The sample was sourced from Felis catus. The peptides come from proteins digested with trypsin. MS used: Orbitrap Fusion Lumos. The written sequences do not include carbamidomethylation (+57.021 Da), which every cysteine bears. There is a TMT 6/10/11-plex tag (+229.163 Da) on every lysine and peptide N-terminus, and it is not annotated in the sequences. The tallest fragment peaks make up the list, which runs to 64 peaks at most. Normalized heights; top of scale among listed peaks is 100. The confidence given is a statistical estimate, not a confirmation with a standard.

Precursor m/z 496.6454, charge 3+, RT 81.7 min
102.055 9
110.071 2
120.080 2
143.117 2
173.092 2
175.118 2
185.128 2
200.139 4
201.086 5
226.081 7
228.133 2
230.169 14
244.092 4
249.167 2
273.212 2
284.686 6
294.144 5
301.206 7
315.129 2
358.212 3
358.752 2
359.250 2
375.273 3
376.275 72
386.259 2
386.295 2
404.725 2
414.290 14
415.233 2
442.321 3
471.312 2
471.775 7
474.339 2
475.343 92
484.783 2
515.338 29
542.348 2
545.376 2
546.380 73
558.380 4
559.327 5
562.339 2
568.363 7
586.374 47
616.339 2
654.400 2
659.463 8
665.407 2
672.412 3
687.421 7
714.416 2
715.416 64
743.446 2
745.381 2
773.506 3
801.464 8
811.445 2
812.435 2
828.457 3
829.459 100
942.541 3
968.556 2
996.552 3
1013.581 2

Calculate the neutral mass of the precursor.
The value is 1486.914 Da, the product of (m/z − 1.00728) and 3.

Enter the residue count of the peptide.
A total of 10 residues.

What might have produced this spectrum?
AITAENLAVK
Posterior probability: 99%

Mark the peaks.
  102.06 immonium E
  173.09 internal TA
  185.13 internal LA
  200.14 internal NL-CO
  201.09 internal AE
  226.08 internal EN-H2O
  228.13 internal NL
  230.17 whole tag
  244.09 internal EN
  273.21 a1
  301.21 b1
  315.13 internal AEN
  359.25 y1-NH3
  376.28 y1
  386.30 a2
  414.29 b2
  475.34 y2
  515.34 b3
  546.38 y3
  558.38 a4
  568.36 b4-H2O
  586.37 b4
  659.46 y4
  687.42 a5
  715.42 b5
  773.51 y5
  801.46 a6
  811.45 b6-H2O
  812.44 b6-NH3
  829.46 b6
  942.54 b7
  996.55 b8-NH3
  1013.58 b8

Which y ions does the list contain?
y1, y2, y3, y4 and y5.

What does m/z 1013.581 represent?
m/z 1013.581 is identified as b8, representing the first 8 residues (AITAENLA), charge 1+.